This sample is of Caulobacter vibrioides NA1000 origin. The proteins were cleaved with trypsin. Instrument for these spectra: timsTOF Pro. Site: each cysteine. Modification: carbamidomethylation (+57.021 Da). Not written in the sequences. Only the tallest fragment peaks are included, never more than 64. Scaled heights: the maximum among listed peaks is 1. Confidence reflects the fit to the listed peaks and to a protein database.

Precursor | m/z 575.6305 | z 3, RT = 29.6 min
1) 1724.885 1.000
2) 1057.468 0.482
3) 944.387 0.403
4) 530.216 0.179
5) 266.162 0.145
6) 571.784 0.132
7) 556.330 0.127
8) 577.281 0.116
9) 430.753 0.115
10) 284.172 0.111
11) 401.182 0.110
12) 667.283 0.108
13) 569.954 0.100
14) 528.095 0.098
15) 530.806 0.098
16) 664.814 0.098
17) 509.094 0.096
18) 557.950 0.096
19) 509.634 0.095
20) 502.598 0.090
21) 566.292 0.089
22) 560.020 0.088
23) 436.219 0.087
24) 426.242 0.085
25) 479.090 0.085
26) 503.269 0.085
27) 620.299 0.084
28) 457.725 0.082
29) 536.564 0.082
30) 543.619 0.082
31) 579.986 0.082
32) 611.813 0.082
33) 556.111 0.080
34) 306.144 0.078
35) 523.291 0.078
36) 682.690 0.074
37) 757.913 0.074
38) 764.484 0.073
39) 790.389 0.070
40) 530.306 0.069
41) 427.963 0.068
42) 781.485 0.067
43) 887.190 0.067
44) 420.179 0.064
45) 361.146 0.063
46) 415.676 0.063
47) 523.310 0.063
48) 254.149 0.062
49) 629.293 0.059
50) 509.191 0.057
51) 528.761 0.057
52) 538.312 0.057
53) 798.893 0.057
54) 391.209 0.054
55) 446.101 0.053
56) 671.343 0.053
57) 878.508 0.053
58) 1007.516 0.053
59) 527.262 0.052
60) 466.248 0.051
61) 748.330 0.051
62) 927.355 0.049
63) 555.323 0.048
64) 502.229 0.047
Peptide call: DREEHYNLISALHK 99%
Modifications: none
Precursor error: +3.2 ppm
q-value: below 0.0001
Protein match: Replication-associated recombination protein A (CCNA_01342, A0A0H3C719)
Position in protein: 243-256
Organism: Caulobacter vibrioides
Observed mass: 1723.870 Da
Residues the ladder does not order: D1-E3, H13-K14
Matched peaks:
* 266.16 = y2-H2O
* 284.17 = y2
* 401.18 = b3
* 415.68 = b6(2+)
* 502.23 = a4
* 530.22 = b4
* 555.32 = y5
* 569.95 = p-NH3(3+)
* 620.30 = b10-H2O(2+)
* 629.29 = b10(2+)
* 664.81 = b11(2+)
* 667.28 = b5
* 781.49 = y7
* 878.51 = y8-NH3
* 927.36 = b7-NH3
* 944.39 = b7
* 1057.47 = b8